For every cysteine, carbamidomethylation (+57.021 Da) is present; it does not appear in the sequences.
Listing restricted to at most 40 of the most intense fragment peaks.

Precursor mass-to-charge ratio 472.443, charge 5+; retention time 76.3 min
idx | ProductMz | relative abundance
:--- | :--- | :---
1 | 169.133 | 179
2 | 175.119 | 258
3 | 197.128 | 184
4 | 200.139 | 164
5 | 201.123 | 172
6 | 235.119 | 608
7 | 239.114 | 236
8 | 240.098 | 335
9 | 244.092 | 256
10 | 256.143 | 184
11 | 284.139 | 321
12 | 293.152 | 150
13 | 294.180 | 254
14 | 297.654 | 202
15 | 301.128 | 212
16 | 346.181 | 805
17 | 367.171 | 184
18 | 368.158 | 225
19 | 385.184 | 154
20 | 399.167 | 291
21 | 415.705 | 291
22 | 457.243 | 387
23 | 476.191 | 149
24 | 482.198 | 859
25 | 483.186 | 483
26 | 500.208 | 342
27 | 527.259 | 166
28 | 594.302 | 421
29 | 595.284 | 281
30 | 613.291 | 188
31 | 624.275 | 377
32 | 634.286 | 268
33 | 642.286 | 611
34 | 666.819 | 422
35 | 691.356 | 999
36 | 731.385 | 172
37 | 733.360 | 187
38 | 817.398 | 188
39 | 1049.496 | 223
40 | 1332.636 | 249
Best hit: QQQDILTAKPWDKDPHYFK
Match confidence: very high
Molecular formula: C109H160N28O31 | Intensity explained: 80% | Observed mass: 2357.179 Da | Stretches of unproven order: L6-K9, P10-W11, D12-D14, F18-K19
Explained peaks: 294.180 [y2], 457.243 [y3], 594.302 [y4], 297.654 [y4²⁺], 691.356 [y5], 346.181 [y5²⁺], 1049.496 [y8], 1332.636 [y10], 666.819 [y10²⁺], 385.184 [b3], 500.208 [b4], 613.291 [b5], 239.114 [b2-H2O], 240.098 [b2-NH3], 367.171 [b3-H2O], 368.158 [b3-NH3], 482.198 [b4-H2O], 483.186 [b4-NH3], 595.284 [b5-H2O], 200.139 [internal AK], 235.119 [internal PH], 244.092 [internal QD], 256.143 [internal PW-CO], 284.139 [internal PW], 301.128 [internal HY], 399.167 [internal PWD], 527.259 [internal KPWD], 642.286 [internal PWDKD]

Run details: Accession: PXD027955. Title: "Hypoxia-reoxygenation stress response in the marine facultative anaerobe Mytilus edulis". Derived from Mytilus edulis. Experimental condition: material: digestive gland mitochondria; extract: phosphoprotein enrichment; treatment: normoxic control. The protein sample was treated with trypsin for digestion. MS instrument: Q Exactive.